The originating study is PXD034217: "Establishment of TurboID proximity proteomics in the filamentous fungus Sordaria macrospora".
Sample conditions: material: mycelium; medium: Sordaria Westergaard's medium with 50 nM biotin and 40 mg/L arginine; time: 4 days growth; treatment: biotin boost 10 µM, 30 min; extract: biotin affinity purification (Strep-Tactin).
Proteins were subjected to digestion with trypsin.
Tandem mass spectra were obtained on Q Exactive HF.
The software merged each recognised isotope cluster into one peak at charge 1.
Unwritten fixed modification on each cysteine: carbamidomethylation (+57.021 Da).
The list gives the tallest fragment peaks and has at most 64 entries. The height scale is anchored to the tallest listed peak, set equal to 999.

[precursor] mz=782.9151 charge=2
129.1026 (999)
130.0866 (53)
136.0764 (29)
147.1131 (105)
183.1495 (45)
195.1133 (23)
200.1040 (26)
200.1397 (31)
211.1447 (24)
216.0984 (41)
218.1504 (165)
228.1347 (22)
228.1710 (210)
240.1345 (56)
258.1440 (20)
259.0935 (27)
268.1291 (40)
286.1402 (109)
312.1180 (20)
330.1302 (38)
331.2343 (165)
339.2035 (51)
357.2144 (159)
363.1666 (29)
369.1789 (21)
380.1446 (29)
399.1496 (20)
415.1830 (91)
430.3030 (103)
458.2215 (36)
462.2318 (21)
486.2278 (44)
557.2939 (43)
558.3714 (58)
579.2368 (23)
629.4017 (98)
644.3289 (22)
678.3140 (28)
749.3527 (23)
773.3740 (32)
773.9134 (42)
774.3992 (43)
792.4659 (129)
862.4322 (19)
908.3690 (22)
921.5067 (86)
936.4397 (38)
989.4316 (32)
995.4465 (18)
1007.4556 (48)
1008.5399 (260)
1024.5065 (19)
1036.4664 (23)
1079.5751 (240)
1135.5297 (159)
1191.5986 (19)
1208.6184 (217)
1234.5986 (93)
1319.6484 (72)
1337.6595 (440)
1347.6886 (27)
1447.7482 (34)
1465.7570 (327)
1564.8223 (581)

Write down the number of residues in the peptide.
It contains 14 residues.

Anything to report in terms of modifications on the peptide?
None.

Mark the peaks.
* 129.10 = y1-H2O+
* 1564.82 = precursor+
* 1337.66 = y12+
* 1465.76 = y13+
* 1008.54 = y9+
* 1079.58 = y10+
* 1208.62 = y11+
* 228.17 = b2+
* 331.23 = y3+
* 218.15 = y2+
* 1135.53 = b10+
* 357.21 = b3+
* 792.47 = y7+
* 147.11 = y1+
* 430.30 = y4+
* 629.40 = y6+
* 1234.60 = b11+
* 921.51 = y8+
* 1319.65 = y12-H2O+
* 240.13 = int. KE-H2O
* 130.09 = y1-NH3+
* 339.20 = b3-H2O+
* 557.29 = b5+
* 774.40 = precursor-NH3++
* 773.91 = precursor-H2O++
* 330.13 = int. EEA
* 936.44 = b8+
* 1447.75 = y13-H2O+
* 773.37 = b7+
* 200.14 = y2-H2O+
* 136.08 = imm Y
* 363.17 = int. YAQ
* 380.14 = int. SEY
* 259.09 = int. EE
* 1347.69 = b12+
* 200.10 = int. AQ
* 211.14 = b2-NH3+
* 228.13 = int. QV
* 644.33 = b6+
* 258.14 = int. KE
* 312.12 = int. EEA-H2O
* 1191.60 = y11-NH3+

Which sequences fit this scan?
VKEEASEYAQVLAK
Probability correct: 0.99

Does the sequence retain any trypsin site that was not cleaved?
Missed cleavages: 1; C-terminal to K2.

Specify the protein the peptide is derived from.
40S ribosomal protein S6 (SMACR_06262, A0A8S8ZJN1), residues 185 to 198.

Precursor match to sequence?
m/z calculated: 782.9145. Resulting error: +0.8 ppm.

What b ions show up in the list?
b2, b3, b5, b6, b7, b8, b10, b11 and b12.